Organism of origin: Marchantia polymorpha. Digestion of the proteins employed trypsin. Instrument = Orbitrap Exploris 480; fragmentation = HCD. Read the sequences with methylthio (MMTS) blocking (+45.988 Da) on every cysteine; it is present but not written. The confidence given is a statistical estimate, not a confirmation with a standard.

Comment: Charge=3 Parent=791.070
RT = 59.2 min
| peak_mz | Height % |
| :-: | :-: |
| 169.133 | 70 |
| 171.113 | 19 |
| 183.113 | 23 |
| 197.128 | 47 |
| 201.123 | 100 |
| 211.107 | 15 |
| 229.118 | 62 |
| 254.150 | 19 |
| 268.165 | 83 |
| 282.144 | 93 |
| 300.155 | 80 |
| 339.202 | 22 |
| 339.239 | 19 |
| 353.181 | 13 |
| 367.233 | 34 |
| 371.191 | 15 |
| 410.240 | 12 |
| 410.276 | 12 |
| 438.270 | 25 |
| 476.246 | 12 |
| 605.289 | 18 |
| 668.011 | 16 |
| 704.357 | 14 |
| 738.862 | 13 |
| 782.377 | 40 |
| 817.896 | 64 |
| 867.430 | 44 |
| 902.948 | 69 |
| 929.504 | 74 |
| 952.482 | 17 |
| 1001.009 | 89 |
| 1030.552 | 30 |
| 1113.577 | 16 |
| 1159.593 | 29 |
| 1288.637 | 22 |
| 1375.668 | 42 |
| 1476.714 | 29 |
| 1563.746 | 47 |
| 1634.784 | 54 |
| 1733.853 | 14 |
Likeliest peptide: EVAAPVAVASTSEETPKVEETAR
Assignment confidence: 99%
Alternatives: nothing close
Elemental formula: C100H167N27O39; Explained intensity: 92%; Bonds covered: 17 of 22; From protein: CRAL-TRIO domain-containing protein (AXG93_725s1190, A0A176WE05); Protein positions: 90-112; Residues the ladder does not order: E1-V2, P16-K17, E20-R23
Labelled peaks:
169.13 → internal PV-CO
171.11 → internal VA
197.13 → internal PV
201.12 → a2
211.11 → b2-H2O
229.12 → b2
268.17 → internal APV
282.14 → b3-H2O
300.16 → b3
339.20 → internal VAAP
353.18 → b4-H2O
367.23 → internal PVAV
371.19 → b4
438.27 → internal PVAVA
476.25 → y4
605.29 → y5
704.36 → y6
738.86 → y13^2
782.38 → y14^2
817.90 → y15^2
867.43 → y16^2
902.95 → y17^2
929.50 → y8
952.48 → y18^2
1001.01 → y19^2
1030.55 → y9
1159.59 → y10
1288.64 → y11
1375.67 → y12
1476.71 → y13
1563.75 → y14
1634.78 → y15
1733.85 → y16